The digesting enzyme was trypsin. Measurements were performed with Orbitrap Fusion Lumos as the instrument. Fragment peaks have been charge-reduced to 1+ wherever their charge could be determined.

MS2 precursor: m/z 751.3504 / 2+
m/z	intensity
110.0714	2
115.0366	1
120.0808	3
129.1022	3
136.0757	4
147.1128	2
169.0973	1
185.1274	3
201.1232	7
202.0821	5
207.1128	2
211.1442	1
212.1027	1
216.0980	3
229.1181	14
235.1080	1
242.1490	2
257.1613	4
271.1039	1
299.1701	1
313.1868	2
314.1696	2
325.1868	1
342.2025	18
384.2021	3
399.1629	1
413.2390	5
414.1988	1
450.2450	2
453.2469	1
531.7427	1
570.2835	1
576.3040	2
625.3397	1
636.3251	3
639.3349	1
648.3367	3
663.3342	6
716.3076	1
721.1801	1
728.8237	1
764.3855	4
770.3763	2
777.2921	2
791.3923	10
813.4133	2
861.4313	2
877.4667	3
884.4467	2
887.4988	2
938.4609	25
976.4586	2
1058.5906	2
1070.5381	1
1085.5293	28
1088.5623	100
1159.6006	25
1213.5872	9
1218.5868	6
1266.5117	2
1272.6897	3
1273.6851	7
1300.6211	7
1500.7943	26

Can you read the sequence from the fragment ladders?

With a charge of 2+, the precursor at m/z 751.3504 amounts to 1500.686 Da as a neutral molecule.

y series from the C-terminal end, starting value H2O + H+ (19.018):
y1 185.1274: +166.1096 = R(+10.01)
y2 314.1696: +129.0422 = E
y3 413.2390: +99.0694 = V
y4 576.3040: +163.0650 = Y
y5 663.3342: +87.0302 = S
y6 791.3923: +128.0581 = Q
y7 938.4609: +147.0686 = F
y8 1085.5293: +147.0684 = F
y9 1213.5872: +128.0579 = Q
y10 1300.6211: +87.0339 = S
Interval from the last y ion to the full peptide (MH+): 201.07 = a gap, perhaps N + S

These steps get as far as (201.07 Da)SQFFQSYVER(+10.01), leaving the gaps open.

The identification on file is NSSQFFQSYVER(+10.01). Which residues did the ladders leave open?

The gap of 201.07 is NS, calculated 201.075.
Whole peptide: calculated 1500.687 Da, measured 1500.686.

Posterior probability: 99%
Assigned peaks: 120.0808 = F immonium | 136.0757 = Y immonium | 185.1274 = y1 | 202.0821 = b2 | 271.1039 = b3-H2O | 314.1696 = y2 | 399.1629 = b4-H2O | 413.2390 = y3 | 576.3040 = y4 | 663.3342 = y5 | 791.3923 = y6 | 938.4609 = y7 | 1085.5293 = y8 | 1213.5872 = y9 | 1300.6211 = y10